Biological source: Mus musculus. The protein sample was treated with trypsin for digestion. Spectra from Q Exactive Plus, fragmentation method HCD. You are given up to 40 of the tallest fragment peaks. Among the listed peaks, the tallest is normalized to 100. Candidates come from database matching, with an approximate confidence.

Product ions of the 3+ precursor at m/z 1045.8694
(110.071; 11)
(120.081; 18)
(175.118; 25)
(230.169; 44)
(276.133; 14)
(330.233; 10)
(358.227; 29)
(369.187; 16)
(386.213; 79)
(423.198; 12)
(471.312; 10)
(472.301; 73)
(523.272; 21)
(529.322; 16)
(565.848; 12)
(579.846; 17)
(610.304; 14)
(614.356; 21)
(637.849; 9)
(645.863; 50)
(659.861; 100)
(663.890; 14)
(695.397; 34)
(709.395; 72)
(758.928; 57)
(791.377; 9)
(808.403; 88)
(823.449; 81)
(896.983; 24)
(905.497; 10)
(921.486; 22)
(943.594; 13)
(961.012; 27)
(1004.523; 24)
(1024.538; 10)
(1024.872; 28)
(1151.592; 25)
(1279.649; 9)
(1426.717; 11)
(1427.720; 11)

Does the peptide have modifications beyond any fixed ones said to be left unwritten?
Yes: a TMT 6/10/11-plex tag on the N-terminus, a TMT 6/10/11-plex tag on K3, carbamidomethylation on C7 and oxidation on M14.

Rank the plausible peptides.
* [+229.1629]-QLK[+229.1629]DNTC[+57.0215]VVEFQFM[+15.9949]LPTSHPNR	99%

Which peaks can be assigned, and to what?
y1 (175.118) | y3 (386.213) | y4 (523.272) | y5 (610.304) | y7 (808.403) | y8 (921.486) | b1 (358.227) | b2 (471.312) | b4 (943.594) | b4(2+) (472.301) | b5(2+) (529.322) | b6(2+) (579.846) | b7(2+) (659.861) | b8(2+) (709.395) | b9(2+) (758.928) | b10(2+) (823.449) | b11(2+) (896.983) | b12(2+) (961.012) | y3-NH3 (369.187) | y7-NH3 (791.377) | y9-CH4SO (1004.523) | y10-CH4SO (1151.592) | y11-CH4SO (1279.649) | y12-CH4SO (1426.717) | a1 (330.233) | p-CH4SO(3+) (1024.538) | internal-FQ (276.133) | internal-FQF (423.198) | Imm-H (110.071) | Imm-F (120.081) | cleaved tag (230.169) | p-CH4SO(3+) M+1 (1024.872) | y12-CH4SO M+1 (1427.720)

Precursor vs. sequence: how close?
Error -5.8 ppm vs. calculated m/z 1045.8755.

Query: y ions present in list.
y1, y3, y4, y5, y7 and y8.